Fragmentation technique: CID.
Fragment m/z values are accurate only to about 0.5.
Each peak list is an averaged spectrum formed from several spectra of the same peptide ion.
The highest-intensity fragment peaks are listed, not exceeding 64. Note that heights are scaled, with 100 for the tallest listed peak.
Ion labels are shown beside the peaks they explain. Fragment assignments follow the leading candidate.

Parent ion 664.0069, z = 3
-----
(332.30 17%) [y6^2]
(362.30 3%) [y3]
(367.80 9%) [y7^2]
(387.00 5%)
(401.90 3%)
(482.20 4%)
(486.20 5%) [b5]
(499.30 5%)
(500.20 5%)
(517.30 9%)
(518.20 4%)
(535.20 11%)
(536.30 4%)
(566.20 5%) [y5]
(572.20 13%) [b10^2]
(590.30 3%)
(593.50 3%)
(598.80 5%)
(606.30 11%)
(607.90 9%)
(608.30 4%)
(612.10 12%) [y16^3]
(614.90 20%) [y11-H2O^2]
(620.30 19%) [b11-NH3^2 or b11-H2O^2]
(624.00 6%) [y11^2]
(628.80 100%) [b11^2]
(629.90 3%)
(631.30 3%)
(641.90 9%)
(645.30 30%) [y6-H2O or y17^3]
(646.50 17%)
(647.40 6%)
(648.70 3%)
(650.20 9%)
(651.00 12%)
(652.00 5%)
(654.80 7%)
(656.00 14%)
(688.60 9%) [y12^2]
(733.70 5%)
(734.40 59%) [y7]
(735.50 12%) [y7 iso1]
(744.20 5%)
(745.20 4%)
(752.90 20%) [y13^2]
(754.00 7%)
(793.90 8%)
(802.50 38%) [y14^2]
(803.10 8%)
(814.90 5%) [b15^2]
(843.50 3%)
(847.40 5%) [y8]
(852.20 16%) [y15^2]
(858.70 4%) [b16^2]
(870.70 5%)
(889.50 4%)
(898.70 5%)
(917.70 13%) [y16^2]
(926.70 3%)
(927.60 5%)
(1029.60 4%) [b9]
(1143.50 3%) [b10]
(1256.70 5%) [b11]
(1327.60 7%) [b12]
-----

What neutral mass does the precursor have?
1988.999 Da, from (m/z − 1.00728) × 3.

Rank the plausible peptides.
1. GVMVVEERENIAPGFSQK (prob. 99%)

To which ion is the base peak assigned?
What appears at m/z 628.80 is b11^2, namely the first 11 residues (GVMVVEERENI), charge 2+.

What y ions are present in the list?
y3, y5, y6, y7, y8, y11, y12, y13, y14, y15 and y16.